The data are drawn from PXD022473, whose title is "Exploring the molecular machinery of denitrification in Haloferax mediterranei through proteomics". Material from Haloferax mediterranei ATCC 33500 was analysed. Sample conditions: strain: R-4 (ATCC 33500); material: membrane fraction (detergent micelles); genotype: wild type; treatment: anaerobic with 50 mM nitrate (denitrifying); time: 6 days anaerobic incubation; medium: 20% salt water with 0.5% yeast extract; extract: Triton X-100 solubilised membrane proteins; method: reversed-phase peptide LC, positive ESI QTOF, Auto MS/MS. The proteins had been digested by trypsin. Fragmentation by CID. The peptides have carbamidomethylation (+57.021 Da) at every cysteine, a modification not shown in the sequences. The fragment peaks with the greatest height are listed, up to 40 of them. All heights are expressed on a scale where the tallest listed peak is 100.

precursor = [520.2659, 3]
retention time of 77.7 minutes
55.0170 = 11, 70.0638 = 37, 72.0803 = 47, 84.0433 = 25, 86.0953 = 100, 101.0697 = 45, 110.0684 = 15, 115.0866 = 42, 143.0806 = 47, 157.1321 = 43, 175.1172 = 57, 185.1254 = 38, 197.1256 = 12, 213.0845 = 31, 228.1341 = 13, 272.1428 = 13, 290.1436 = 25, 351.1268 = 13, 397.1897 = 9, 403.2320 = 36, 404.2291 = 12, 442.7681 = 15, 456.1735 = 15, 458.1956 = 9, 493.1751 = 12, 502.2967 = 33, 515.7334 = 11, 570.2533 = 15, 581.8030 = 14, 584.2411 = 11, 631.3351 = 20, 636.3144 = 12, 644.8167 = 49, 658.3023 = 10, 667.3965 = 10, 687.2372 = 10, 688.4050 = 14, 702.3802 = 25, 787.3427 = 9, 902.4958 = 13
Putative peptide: (carb)-VQPDSSSLAEVLDR
Confidence in the match: fairly high, 85%
Lower-ranked matches: other (very low, 15%)
PTMs: carbamylation on the N-terminus
Formula: C64H107N19O26
Mass error: +7.9 ppm
Cleavages seen: 10 of 13
Protein match: Gas vesicle protein A (gvpA, P23761)
Location: 2-15
Taxon: Haloferax mediterranei
Peak identities: 70.0638 -> imm(P) | 72.0803 -> imm(V) | 84.0433 -> imm(E-H2O) | 86.0953 -> imm(L/I) | 101.0697 -> imm(Q) | 115.0866 -> a1 | 143.0806 -> b1 | 175.1172 -> y1 | 213.0845 -> int. PD | 290.1436 -> y2 | 403.2320 -> y3 | 502.2967 -> y4 | 570.2533 -> b5 | 631.3351 -> y5 | 636.3144 -> y12-NH3++ | 644.8167 -> y12++ | 702.3802 -> y6 | 902.4958 -> y8